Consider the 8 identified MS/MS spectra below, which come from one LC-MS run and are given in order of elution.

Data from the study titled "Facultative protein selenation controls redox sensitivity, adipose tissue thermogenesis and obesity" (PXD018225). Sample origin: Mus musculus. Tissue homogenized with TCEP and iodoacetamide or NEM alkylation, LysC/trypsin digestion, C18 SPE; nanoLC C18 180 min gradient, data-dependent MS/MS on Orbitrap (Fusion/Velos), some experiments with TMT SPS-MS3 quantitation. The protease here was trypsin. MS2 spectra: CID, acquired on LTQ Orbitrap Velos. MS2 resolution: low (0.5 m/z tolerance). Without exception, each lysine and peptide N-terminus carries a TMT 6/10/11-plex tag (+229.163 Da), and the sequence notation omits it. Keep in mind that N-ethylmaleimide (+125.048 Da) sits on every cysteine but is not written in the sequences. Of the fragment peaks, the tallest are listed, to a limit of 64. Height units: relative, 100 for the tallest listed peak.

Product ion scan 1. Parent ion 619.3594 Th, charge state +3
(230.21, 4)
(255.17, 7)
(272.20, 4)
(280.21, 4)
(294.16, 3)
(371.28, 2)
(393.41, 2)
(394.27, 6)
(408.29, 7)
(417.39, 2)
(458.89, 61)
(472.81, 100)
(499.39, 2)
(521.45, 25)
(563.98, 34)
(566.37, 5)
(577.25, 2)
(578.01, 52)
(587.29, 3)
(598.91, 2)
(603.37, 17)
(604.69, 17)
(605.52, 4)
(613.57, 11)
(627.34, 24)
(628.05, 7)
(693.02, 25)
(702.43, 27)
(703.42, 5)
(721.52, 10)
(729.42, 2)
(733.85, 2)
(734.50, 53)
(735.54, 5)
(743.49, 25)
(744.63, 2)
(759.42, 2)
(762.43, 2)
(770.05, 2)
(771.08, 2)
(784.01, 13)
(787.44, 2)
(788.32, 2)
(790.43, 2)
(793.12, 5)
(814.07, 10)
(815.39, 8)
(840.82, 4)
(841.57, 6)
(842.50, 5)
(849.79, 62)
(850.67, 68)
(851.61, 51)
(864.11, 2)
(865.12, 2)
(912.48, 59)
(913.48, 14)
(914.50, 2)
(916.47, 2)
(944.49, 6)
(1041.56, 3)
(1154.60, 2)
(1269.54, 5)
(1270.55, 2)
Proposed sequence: KCEPIVMTVPR
Estimated probability: 99%
Close rivals: -
Mods: only the fixed ones
Calculated monoisotopic mass: 1855.0465 Da
Order not shown by the fragments: C2-E3, P4-I5
Ions assigned:
y2-NH3 255.17
y2 272.20
y3 371.28
b3++ 472.81
y9++ or b4++ 521.45
b5++ 578.01
b1 587.29
y5 603.37
precursor-H2O+++ 613.57
b6++ 627.34
b7++ 693.02
y6 702.43
y6 iso1 703.42
b8-H2O++ 734.50
b8++ 743.49
b9-H2O++ 784.01
b9++ 793.12
b10++ 841.57
y8 912.48
y8 iso1 913.48
b3 944.49
b5 1154.60
y10 1269.54
y10 iso1 1270.55

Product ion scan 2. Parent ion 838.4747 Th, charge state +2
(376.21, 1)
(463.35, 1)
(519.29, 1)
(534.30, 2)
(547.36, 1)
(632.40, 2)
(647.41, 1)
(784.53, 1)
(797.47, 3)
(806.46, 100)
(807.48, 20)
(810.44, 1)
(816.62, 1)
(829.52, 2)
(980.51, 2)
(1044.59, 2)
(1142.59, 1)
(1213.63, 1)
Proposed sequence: STTISM(+15.99)YLASK
Estimated probability: 90%
Close rivals: -
Mods: oxidation on M6
Calculated monoisotopic mass: 1674.9268 Da
Order not shown by the fragments: S1-T3, S5-Y7, S10-K11
Ions assigned:
y2 463.35
b3 519.29
y3 534.30
b4 632.40
y4 647.41
precursor-H2O++ 829.52
b8 1142.59
b9 1213.63

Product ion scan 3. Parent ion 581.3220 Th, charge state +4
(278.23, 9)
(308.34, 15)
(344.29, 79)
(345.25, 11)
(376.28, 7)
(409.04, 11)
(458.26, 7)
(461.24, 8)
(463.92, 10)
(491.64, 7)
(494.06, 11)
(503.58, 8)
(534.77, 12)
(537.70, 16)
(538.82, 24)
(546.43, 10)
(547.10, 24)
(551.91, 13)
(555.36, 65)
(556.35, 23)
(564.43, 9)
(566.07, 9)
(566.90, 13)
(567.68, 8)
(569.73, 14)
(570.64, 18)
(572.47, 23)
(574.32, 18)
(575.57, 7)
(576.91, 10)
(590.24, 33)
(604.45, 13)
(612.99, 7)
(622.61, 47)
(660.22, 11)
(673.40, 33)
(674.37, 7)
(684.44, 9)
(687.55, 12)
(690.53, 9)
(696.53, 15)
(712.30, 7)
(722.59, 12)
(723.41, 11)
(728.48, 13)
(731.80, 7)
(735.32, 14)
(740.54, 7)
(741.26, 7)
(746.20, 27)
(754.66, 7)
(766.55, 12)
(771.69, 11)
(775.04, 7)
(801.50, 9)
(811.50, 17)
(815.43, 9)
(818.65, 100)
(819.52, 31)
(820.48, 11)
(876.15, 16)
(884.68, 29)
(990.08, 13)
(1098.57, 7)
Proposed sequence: RVSDSFFRPSVMEPILGR
Estimated probability: 99%
Close rivals: -
Mods: only the fixed ones
Calculated monoisotopic mass: 2321.2517 Da
Order not shown by the fragments: R1-S3, P9-V11, L16-R18
Ions assigned:
b4++ 344.29
y4 458.26
b6++ 461.24
b7++ 534.77
y5 555.36
y5 iso1 556.35
b3 572.47
precursor-H2O++++ 576.91
b13+++ 590.24
b8++ 612.99
b14+++ 622.61
b15+++ 660.22
y6 684.44
b4 687.55
b11++ 754.66
y13++ 775.04
y7 815.43
y14++ 818.65
b13++ 884.68
y10 1098.57

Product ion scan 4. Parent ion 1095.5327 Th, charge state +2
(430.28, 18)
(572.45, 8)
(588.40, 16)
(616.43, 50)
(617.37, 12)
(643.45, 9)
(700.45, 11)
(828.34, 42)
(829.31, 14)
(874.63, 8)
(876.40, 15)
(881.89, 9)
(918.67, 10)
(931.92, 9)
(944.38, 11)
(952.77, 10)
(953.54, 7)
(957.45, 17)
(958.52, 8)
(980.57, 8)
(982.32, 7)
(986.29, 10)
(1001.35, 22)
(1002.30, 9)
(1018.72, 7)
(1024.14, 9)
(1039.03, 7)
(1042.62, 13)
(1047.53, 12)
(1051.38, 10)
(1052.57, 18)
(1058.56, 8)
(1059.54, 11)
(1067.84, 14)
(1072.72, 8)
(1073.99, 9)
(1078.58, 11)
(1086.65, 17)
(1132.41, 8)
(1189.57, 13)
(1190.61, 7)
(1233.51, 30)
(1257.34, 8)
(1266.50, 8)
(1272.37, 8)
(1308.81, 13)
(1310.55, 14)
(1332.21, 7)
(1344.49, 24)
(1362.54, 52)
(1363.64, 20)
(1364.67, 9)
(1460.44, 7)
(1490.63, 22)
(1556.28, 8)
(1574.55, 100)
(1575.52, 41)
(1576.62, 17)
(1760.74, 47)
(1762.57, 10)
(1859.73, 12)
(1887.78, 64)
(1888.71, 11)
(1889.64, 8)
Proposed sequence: TVWPDETMGPFGPQDQR
Estimated probability: 99%
Close rivals: -
Mods: only the fixed ones
Calculated monoisotopic mass: 2189.0414 Da
Order not shown by the fragments: P4-D5, P10-F11, P13-D15, Q16-R17
Ions assigned:
b2 430.28
a3 588.40
b3 616.43
y5 643.45
y6 700.45
b5 828.34
y8 944.38
b6 957.45
b6 iso1 958.52
y9 1001.35
y9 iso1 1002.30
b7 1058.56
precursor-H2O++ 1086.65
y10 1132.41
b8 1189.57
b8 iso1 1190.61
y11 1233.51
y12-H2O 1344.49
y12 1362.54
y12 iso1 1363.64
y13-NH3 1460.44
b11 1490.63
y14 1574.55
y14 iso1 1575.52
y15 1760.74
y16 1859.73
b15 1887.78
b15 iso1 1888.71

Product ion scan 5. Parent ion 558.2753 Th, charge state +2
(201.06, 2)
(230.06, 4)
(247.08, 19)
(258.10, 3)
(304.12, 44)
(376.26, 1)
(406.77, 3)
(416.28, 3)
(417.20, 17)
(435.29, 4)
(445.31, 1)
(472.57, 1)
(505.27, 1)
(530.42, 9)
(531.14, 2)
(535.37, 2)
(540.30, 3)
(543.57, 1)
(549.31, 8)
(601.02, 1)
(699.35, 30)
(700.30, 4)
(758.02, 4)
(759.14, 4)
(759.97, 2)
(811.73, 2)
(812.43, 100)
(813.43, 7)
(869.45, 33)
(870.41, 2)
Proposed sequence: ADPWLGC
Estimated probability: 98%
Close rivals: -
Mods: only the fixed ones
Calculated monoisotopic mass: 1114.5320 Da
Order not shown by the fragments: A1-D2, P3-W4
Ions assigned:
y1-NH3 230.06
y1 247.08
y2 304.12
b2 416.28
y3 417.20
precursor-H2O++ 549.31
b4 699.35
b5 812.43
b5 iso1 813.43
b6 869.45
b6 iso1 870.41

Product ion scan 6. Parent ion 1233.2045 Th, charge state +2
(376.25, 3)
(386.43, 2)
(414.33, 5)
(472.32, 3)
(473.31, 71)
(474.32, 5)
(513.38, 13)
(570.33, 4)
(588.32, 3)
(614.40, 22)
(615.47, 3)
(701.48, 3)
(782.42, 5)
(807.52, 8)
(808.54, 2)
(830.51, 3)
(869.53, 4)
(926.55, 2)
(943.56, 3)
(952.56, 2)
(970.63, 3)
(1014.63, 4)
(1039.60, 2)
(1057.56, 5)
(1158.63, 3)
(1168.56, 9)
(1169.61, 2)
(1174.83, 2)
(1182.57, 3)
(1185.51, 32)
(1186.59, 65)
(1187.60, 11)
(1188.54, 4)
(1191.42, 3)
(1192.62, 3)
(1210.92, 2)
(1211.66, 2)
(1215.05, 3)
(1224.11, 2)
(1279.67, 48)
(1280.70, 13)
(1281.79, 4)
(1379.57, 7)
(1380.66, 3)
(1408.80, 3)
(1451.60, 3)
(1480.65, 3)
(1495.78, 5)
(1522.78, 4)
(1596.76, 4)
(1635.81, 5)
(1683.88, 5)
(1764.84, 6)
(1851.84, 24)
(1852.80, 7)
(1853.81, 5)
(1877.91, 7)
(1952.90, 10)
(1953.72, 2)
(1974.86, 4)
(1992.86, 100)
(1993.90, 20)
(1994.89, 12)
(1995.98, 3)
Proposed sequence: ALVTPASTSEPPAALELDPK
Estimated probability: 99%
Close rivals: -
Mods: only the fixed ones
Calculated monoisotopic mass: 2464.3831 Da
Order not shown by the fragments: A1-L2, P5-A6, P12-A13
Ions assigned:
y1 376.25
b2 414.33
y2 473.31
y2 iso1 474.32
b3 513.38
y3-H2O 570.33
y3 588.32
b4 614.40
b4 iso1 615.47
y4 701.48
b6 782.42
y5 830.51
b7 869.53
y6 943.56
b8-H2O 952.56
b8 970.63
y7 1014.63
b9-H2O 1039.60
b9 1057.56
a10 1158.63
b10-H2O 1168.56
b10-H2O iso1 1169.61
y9 1182.57
b10 1186.59
b10 iso1 1187.60
y10 1279.67
y10 iso1 1280.70
y11 1408.80
b13 1451.60
y12 1495.78
b14 1522.78
y13 1596.76
b15 1635.81
y14 1683.88
b16 1764.84
y16 1851.84
y16 iso1 1852.80
b17 1877.91
y17 1952.90
y17 iso1 1953.72
b18-H2O 1974.86
b18 1992.86
b18 iso1 1993.90

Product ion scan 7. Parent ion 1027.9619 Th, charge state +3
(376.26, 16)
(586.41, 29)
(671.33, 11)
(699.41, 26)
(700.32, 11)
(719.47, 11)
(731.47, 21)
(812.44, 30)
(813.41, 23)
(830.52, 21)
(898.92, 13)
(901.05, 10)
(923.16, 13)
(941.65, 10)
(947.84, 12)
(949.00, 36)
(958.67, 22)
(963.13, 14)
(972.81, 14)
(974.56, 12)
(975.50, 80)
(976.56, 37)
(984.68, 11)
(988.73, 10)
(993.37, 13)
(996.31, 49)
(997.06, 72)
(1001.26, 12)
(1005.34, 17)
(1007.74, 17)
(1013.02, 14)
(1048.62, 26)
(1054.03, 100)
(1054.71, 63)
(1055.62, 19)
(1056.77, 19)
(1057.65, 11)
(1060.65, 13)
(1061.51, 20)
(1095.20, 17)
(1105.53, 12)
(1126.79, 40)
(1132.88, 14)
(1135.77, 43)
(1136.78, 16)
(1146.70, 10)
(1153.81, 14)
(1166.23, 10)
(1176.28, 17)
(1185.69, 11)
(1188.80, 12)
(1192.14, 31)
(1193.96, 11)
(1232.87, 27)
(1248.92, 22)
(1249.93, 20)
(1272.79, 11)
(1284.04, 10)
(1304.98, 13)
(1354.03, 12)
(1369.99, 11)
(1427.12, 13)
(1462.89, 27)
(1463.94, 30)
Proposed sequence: LNEILYPPLKQEQVQVLIEK
Estimated probability: 99%
Close rivals: -
Mods: only the fixed ones
Calculated monoisotopic mass: 3080.8458 Da
Order not shown by the fragments: L1-E3, P7-E12, I18-E19
Ions assigned:
y1 376.26
b3 586.41
b4 699.41
b4 iso1 700.32
y4 731.47
b5 812.44
y5 830.52
y6-NH3 941.65
b12++ 949.00
y6 958.67
b6 975.50
b6 iso1 976.56
b13++ 1013.02
y14++ 1054.03
b15++ 1126.79
y15++ 1135.77
b16++ 1176.28
y8 1185.69
y16++ 1192.14
b17++ 1232.87
y17++ 1248.92
b19++ 1354.03

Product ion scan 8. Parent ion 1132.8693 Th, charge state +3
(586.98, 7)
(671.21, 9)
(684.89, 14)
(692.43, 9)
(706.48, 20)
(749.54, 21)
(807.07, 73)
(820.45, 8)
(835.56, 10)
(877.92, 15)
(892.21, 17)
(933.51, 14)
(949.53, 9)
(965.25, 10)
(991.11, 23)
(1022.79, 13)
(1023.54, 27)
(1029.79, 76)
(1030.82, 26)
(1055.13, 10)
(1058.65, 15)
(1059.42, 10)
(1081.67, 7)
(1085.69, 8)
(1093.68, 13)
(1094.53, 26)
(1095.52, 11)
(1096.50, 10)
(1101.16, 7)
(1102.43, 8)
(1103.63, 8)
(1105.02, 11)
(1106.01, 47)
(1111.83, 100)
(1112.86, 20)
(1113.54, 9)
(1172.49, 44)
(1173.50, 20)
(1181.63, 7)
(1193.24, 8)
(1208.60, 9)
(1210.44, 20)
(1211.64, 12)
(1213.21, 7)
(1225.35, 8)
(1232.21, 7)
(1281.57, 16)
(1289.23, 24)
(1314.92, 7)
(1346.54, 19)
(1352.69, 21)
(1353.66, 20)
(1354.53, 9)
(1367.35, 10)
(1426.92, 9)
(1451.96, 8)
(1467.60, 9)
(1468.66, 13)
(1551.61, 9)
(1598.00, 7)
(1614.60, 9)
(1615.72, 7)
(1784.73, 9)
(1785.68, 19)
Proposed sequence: FTLDCTHPVEDGIM(+15.99)DAANFEQFLQER
Estimated probability: 99%
Close rivals: -
Mods: oxidation on M14
Calculated monoisotopic mass: 3395.5641 Da
Order not shown by the fragments: F1-D4, P8-V9, N18-F19, L23-R26
Ions assigned:
b7++ 586.98
b9++ 684.89
y5 692.43
b4 706.48
b10++ 749.54
b11++ 807.07
y6 820.45
b12++ 835.56
y7 949.53
b14++ 965.25
b15++ 1022.79
b16++ 1058.65
b7 1172.49
b7 iso1 1173.50
y20++ 1181.63
y9 1210.44
y21++ 1232.21
y10 1281.57
b20++ 1289.23
y22++ 1346.54
y11 1352.69
y11 iso1 1353.66
b22++ 1426.92
y12 1467.60
y13 1614.60
y13 iso1 1615.72
y15 1784.73